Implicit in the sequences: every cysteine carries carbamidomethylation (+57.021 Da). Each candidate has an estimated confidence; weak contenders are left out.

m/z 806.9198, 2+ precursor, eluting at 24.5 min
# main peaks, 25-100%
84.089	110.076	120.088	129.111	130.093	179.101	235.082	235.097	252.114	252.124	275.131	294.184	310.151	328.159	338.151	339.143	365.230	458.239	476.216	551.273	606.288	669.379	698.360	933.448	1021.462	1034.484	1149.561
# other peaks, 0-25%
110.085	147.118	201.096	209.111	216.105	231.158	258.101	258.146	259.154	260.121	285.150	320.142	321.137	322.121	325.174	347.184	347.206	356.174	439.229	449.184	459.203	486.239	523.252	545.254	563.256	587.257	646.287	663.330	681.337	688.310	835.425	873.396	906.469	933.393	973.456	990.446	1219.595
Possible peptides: no confident match
Precursor neutral mass: 1611.825 Da

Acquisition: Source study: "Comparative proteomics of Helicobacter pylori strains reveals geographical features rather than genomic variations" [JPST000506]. Digested with trypsin.